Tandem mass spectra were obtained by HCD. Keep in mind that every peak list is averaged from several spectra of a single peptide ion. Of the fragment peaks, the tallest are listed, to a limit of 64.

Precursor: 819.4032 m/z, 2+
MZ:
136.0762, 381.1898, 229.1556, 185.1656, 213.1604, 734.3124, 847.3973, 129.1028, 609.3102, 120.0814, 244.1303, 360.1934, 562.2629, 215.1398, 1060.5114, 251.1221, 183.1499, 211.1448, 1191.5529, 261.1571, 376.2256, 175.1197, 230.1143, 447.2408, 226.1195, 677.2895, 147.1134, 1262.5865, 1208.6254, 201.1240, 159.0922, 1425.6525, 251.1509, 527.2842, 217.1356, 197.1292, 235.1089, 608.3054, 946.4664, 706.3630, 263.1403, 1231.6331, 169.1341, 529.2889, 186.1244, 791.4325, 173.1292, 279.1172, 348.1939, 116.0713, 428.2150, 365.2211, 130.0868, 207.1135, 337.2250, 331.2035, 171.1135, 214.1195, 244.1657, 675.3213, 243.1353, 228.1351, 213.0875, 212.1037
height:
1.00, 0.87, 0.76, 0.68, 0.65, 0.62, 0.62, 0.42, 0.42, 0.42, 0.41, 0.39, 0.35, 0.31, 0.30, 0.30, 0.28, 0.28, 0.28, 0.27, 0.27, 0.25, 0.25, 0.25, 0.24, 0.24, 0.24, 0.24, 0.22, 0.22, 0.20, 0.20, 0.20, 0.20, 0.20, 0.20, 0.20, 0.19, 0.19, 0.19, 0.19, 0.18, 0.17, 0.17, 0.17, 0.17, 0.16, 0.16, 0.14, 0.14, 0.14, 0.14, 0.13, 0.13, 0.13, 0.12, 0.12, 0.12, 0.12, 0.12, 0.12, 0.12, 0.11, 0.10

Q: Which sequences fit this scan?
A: VLYAMNVLGN(deam)DWNK
Confidence: 0.99

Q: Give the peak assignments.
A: 129.10 -> y1-H2O | 130.09 -> y1-NH3 | 136.08 -> immonium Y | 147.11 -> y1 | 159.09 -> immonium W | 171.11 -> int LG | 185.17 -> a2 | 186.12 -> int NV-CO | 207.11 -> int YA-CO | 213.16 -> b2 | 214.12 -> int NV | 235.11 -> int YA | 244.13 -> y2-NH3 | 261.16 -> y2 | 348.19 -> int LYA | 376.23 -> b3 | 447.24 -> y3 | 562.26 -> y4 | 675.32 -> b6-NH3 | 677.29 -> y5 | 734.31 -> y6 | 847.40 -> y7 | 946.47 -> y8 | 1060.51 -> y9 | 1262.59 -> y11 | 1425.65 -> y12

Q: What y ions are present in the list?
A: y1, y2, y3, y4, y5, y6, y7, y8, y9, y11 and y12.

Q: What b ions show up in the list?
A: b2 and b3.

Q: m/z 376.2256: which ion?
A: Ion b3 is the peak at m/z 376.2256: the first 3 residues (VLY), charge 1+.